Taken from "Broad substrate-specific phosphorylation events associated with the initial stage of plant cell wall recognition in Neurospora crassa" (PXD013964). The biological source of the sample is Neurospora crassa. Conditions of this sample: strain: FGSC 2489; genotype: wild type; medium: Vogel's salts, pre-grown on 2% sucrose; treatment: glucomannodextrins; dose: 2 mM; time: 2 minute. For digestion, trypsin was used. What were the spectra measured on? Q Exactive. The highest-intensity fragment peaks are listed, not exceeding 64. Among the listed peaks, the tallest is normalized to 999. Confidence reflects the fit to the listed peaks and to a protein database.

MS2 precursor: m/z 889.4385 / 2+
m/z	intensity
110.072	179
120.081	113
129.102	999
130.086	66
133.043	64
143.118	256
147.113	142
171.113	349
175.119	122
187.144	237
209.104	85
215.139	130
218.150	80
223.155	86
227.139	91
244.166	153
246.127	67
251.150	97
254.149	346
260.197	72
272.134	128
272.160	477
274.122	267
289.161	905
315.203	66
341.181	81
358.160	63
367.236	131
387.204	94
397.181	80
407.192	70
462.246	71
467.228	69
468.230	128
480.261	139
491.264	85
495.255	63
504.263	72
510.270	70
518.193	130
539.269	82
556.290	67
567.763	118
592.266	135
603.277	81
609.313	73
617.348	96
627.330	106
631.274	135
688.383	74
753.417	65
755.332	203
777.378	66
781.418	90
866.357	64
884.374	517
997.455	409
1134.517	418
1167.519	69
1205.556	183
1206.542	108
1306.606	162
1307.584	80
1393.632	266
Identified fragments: 175.119 [y1 +R]; 289.161 [y2 +N]; 592.266 [y5 +STD]; 755.332 [y6 +Y]; 884.374 [y7 +E]; 997.455 [y8 +I]; 1134.517 [y9 +H]; 567.763 [y9^2]; 1205.556 [y10 +A]; 603.277 [y10^2]; 1306.606 [y11 +T]; 1393.632 [y12 +S]; 171.113 [b2 +GI]; 272.160 [b3 +T]; 781.418 [b8]; 272.134 [y2-17]; 866.357 [y7-18]; 254.149 [b3-18]; 367.236 [b4-18]; 143.118 [a2]; 244.166 [a3]; 187.144 [internal-IT-28]; 209.104 [internal-AH]; 215.139 [internal-IT]; 223.155 [internal-HI-28]; 251.150 [internal-HI]; 397.181 [internal-STAH]; 110.072 [immonium H]
Peptide call: GITISTAHIEYSTDNR, 99%
Mods: none
Formula: C75H120N22O28
Monoisotopic mass: 1776.8642 Da
Explained intensity: 60%
Cleavages seen: 12 of 15
Organism: Neurospora crassa
Order not shown by the fragments: G1-I2, S12-D14